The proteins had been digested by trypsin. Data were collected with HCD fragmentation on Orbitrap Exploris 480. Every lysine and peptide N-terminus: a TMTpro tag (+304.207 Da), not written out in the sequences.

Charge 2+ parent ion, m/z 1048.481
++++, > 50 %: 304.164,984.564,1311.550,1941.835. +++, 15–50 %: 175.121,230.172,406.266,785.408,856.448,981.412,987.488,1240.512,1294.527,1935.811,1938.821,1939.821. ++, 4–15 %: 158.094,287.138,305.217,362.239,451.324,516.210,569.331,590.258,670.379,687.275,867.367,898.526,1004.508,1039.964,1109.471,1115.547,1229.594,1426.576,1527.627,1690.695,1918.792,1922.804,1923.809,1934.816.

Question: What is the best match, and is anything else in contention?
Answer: TYTDAMQNYNGNDER
Assignment confidence: 99%
Other candidates: nothing close

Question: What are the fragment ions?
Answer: 158.094 -> y(1)-17, 175.121 -> y(1), 287.138 -> y(2)-17, 304.164 -> y(2), 305.217 -> cleaved tag, 406.266 -> b(1), 516.210 -> y(4)-17, 569.331 -> b(2), 590.258 -> y(5), 670.379 -> b(3), 687.275 -> y(6)-17, 785.408 -> b(4), 856.448 -> b(5), 867.367 -> y(7), 981.412 -> y(8), 987.488 -> b(6), 1039.964 -> parent-17^2, 1109.471 -> y(9), 1115.547 -> b(7), 1229.594 -> b(8), 1240.512 -> y(10), 1294.527 -> y(11)-17, 1311.550 -> y(11), 1426.576 -> y(12), 1527.627 -> y(13), 1690.695 -> y(14)

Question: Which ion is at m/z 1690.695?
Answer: m/z: 1690.695 | Ion: y(14) | Description: the last 14 residues (YTDAMQNYNGNDER), charge 1+

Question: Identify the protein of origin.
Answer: Tetraspanin-7 (Tspan7, Q62283), residues 123 to 137.

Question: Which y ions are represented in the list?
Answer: y1, y2, y5, y7, y8, y9, y10, y11, y12, y13 and y14.

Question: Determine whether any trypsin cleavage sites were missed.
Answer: None.